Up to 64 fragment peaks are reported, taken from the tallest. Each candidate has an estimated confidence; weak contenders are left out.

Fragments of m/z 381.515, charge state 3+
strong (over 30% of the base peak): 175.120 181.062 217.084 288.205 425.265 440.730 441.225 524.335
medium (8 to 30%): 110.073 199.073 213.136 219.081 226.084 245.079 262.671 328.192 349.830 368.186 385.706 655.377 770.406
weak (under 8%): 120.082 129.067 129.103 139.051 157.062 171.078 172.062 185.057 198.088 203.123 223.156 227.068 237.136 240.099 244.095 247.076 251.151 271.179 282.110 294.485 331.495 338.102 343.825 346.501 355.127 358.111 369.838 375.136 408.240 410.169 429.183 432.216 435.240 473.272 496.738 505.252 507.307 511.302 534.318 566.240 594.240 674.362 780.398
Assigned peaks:
- 175.120: y(1)
- 288.205: y(2)
- 425.265: y(3)
- 213.136: y(3)++
- 524.335: y(4)
- 262.671: y(4)++
- 655.377: y(5)
- 328.192: y(5)++
- 770.406: y(6)
- 385.706: y(6)++
- 245.079: b(2)
- 271.179: y(2)-NH3
- 408.240: y(3)-NH3
- 507.307: y(4)-NH3
- 440.730: y(7)-H2O++
- 441.225: y(7)-NH3++
- 505.252: y(8)-H2O++
- 227.068: b(2)-H2O
- 355.127: b(3)-H2O
- 217.084: a(2)
- 219.081: int DM-CO
- 223.156: int HI-CO
- 237.136: int VH
- 244.095: int QD
- 247.076: int DM
- 251.151: int HI
- 375.136: int QDM
- 110.073: imm. H
Best hit: DEQDMVHIR
Confidence in the match: 0.99
Also possible: -
Modified residues: none
Chemical formula: C46H75N15O17S
Monoisotopic mass: 1141.5186 Da
Protein match: NUAK family SNF1-like kinase 1 (NUAK1, O60285)
Species: Homo sapiens
Measured neutral mass: 1141.523 Da

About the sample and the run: The sample under study is from Homo sapiens. The digest was prepared with trypsin. Fragmented by HCD.